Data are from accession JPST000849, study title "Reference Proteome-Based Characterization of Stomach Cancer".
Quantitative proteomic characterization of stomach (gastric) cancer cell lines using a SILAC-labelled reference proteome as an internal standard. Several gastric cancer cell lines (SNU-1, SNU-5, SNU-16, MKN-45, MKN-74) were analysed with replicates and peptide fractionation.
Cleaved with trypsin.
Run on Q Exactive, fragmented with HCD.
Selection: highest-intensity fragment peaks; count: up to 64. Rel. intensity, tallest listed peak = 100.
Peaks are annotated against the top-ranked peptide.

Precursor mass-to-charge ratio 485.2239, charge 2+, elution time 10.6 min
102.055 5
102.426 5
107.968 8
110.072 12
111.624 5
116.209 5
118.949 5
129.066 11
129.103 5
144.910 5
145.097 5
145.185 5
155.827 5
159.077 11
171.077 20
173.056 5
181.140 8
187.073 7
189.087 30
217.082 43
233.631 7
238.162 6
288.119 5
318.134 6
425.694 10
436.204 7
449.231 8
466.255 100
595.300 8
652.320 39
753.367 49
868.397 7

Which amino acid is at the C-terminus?
R, that is, arginine.

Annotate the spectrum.
y1+ +R(+6.02)	181.140
y2+ +G	238.162
y4+ +PM	466.255
y4++	233.631
y5+ +E	595.300
y6+ +G	652.320
y7+ +T	753.367
y8+ +D	868.397
b2+ +TD	217.082
b3+ +T	318.134
y4-NH3+	449.231
y8-H2O++	425.694
a2+	189.087
int TG	159.077
int GE	187.073
int TGE	288.119
imm(E)	102.055

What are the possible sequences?
1. TDTGEPMGR(+6.02)	0.99

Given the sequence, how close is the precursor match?
The theoretical value, m/z 485.2237, yields a relative error of +0.4 ppm.

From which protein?
Heat shock protein HSP 90-alpha (HSP90AA1, P07900), residues 174 to 182.

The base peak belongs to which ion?
The peak at m/z 466.255 belongs to y4+, i.e. the last 4 residues (PMGR), charge 1+.